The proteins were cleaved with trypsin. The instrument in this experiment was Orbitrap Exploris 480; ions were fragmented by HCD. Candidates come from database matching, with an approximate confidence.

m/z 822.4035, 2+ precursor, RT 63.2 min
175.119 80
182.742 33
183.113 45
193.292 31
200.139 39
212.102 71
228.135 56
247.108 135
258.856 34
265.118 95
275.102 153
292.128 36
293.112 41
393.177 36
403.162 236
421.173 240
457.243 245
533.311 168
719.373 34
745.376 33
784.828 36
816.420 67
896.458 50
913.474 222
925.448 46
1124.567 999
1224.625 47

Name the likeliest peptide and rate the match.
#1 EYQVPNPPADASSIR | almost certain

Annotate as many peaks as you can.
175.119 y1 | 200.139 QV-28 internal | 212.102 PN internal | 228.135 QV internal | 265.118 a2 | 275.102 b2-18 | 292.128 YQ internal | 293.112 b2 | 393.177 a3 | 403.162 b3-18 | 421.173 b3 | 457.243 y9(2+) | 533.311 y5 | 719.373 y7 | 816.420 y8 | 896.458 y9-17 | 913.474 y9 | 925.448 b8 | 1124.567 y11

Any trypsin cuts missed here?
None were missed.